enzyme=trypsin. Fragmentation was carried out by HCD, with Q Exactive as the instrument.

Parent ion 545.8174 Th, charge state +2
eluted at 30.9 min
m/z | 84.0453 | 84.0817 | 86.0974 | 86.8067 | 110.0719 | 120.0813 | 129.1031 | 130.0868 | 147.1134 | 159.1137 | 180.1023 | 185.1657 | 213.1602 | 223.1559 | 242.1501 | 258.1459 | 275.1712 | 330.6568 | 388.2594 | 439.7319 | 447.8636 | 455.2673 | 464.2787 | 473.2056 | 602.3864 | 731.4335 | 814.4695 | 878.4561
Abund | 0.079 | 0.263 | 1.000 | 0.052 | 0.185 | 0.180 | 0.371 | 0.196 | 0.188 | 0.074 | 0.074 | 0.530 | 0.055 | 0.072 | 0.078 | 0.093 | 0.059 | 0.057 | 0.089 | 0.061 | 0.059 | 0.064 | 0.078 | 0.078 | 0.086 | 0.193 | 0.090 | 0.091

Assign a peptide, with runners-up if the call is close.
{"VLM(ox)ETIIQK": 0.99}

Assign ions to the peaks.
147.1134 [y1] | 275.1712 [y2] | 388.2594 [y3] | 602.3864 [y5] | 731.4335 [y6] | 878.4561 [y7] | 439.7319 [y7++] | 213.1602 [b2] | 129.1031 [y1-H2O] | 130.0868 [y1-NH3] | 258.1459 [y2-NH3] | 814.4695 [y7-CH4SO] | 185.1657 [a2] | 242.1501 [int(IQ)] | 84.0453 [Imm-E-H2O] | 84.0817 [Imm-K-NH3] | 86.0974 [Imm-L/I]